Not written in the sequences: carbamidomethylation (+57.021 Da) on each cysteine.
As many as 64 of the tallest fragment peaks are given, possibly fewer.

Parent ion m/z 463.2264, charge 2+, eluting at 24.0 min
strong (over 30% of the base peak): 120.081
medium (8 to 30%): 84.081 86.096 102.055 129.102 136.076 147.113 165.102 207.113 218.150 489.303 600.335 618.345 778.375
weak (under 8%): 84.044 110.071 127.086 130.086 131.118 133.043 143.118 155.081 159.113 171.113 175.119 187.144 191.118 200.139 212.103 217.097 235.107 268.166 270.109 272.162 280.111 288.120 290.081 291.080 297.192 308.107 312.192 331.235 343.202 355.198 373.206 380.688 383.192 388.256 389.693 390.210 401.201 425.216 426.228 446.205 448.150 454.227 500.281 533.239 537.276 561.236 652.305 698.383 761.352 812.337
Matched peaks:
84.04  immonium E-H2O
84.08  immonium K-NH3
86.10  immonium L/I
102.06  immonium E
120.08  immonium F
129.10  y1-H2O
130.09  y1-NH3
133.04  immonium C(cam)
143.12  GL-CO internal
147.11  y1
171.11  GL internal
200.14  y2-H2O
218.15  y2
270.11  ETG-H2O internal
272.16  TGL internal
280.11  a2
288.12  ETG internal
290.08  CE internal
308.11  b2
331.24  y3
380.69  y7-H2O 2+
388.26  y4
389.69  y7 2+
401.20  ETGL internal
448.15  CETG internal
489.30  y5
600.34  y6-H2O
618.35  y6
761.35  y7-NH3
778.38  y7
Sequences that fit:
1. FCETGLAK (confidence 0.99)
Elemental formula: C40H64N10O13S; Theoretical neutral mass: 924.4375 Da; Explained intensity: 65%; Backbone bonds with an ion: 7 of 7; Measured neutral mass: 924.438 Da; Order not shown by the fragments: none

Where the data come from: The material is from Mus musculus. Recorded for this sample: material: keratinocytes; genotype: Cre-inducible TurboID-MAP3K1 transgenic. Proteins were proteolysed with trypsin. Which instrument and fragmentation? Orbitrap Eclipse and HCD.